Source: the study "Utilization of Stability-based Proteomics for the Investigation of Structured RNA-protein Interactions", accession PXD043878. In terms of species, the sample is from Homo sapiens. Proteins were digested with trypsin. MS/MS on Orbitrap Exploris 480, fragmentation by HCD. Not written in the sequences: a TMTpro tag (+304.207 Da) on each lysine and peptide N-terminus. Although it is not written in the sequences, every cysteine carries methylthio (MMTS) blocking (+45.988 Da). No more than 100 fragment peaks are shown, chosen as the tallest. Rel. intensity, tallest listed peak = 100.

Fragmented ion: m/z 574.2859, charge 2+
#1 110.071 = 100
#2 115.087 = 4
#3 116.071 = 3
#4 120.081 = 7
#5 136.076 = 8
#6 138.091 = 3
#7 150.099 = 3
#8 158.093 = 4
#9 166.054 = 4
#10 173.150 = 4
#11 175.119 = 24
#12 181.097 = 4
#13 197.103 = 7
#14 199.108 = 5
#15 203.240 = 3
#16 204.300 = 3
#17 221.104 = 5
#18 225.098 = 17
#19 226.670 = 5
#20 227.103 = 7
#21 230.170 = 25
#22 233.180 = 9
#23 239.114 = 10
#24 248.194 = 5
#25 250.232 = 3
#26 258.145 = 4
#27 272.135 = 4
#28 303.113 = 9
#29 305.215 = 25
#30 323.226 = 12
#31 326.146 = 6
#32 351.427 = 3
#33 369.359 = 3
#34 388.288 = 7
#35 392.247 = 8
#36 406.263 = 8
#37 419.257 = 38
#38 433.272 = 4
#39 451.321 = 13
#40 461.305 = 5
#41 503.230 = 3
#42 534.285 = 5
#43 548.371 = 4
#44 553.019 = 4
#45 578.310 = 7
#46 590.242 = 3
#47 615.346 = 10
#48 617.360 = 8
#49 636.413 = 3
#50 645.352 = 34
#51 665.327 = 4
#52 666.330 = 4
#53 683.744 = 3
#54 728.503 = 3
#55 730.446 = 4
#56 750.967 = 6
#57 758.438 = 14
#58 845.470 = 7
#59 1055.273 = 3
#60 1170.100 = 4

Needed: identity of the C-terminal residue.
M = methionine.

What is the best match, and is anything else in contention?
NPEISHM(ox)
Confidence in the match: 0.98

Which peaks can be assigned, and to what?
{"imm. H": 110.071, "y(1)": 166.054, "y(2)-CH4SO": 239.114, "y(2)": 303.113, "whole tag": 305.215, "y(3)-CH4SO": 326.146, "b(1)": 419.257, "y(4)": 503.230, "a(3)": 617.360, "b(3)": 645.352, "y(6)-CH4SO": 665.327, "a(4)": 730.446, "b(4)": 758.438, "b(5)": 845.470}